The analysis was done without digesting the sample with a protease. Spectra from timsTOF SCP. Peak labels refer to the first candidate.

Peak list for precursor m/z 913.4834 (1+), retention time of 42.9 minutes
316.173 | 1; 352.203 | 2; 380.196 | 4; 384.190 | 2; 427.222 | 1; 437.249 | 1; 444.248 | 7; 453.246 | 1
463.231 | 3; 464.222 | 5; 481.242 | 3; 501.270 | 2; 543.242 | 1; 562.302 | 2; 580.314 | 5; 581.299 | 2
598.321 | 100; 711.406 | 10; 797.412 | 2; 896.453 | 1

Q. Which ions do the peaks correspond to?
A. y4 444.25, y5 +G 501.27, y6 +P 598.32, y7 +I 711.41, b3 +AMI 316.17, y4-NH3 427.22, y6-H2O 580.31, y6-NH3 581.30, p-NH3 896.45, int. PGPQ 380.20, int. GPQT 384.19, int. PGPQT 481.24

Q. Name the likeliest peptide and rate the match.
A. AMIPGPQTV
Conf.: confident, 99%

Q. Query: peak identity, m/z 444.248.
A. Peak at m/z 444.248, assigned y4: the last 4 residues (PQTV), charge 1+.

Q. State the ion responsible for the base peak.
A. The identity of the m/z 598.321 peak is y6: the last 6 residues (PGPQTV), charge 1+.

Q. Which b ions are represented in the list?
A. b3.

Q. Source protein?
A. Band 4.1-like protein 1 (EPB41L1, Q9H4G0), residues 768 to 776.